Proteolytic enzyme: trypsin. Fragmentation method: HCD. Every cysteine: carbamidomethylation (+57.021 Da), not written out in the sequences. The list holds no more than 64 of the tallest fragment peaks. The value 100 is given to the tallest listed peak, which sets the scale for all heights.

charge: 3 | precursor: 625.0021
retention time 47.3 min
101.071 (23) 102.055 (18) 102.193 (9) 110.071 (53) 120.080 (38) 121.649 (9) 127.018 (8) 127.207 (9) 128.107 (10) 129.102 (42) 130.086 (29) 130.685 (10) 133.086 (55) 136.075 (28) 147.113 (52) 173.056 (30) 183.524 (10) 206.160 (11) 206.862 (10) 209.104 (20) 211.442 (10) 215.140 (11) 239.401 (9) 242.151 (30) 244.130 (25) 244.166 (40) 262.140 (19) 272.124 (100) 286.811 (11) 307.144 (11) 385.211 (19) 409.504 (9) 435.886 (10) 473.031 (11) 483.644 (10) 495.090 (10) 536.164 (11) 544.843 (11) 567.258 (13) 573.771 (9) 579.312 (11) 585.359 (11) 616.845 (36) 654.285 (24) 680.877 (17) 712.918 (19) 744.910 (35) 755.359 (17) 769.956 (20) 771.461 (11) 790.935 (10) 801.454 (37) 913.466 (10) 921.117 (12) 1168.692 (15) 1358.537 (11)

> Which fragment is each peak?
147.113 y1, 262.140 y2, 567.258 y5, 654.285 y6, 616.845 y11^2+, 680.877 y12^2+, 744.910 y13^2+, 801.454 y14^2+, 173.056 b2, 272.124 b3, 385.211 b4, 129.102 y1-18, 130.086 y1-17, 244.130 a3, 101.071 immonium Q

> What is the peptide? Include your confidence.
DGVLQQPVRLLSASM[+15.9949]DK (99%)

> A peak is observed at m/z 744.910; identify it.
Identity of m/z 744.910: y13^2+ - the last 13 residues (QQPVRLLSASMDK), charge 2+.

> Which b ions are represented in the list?
b2, b3 and b4.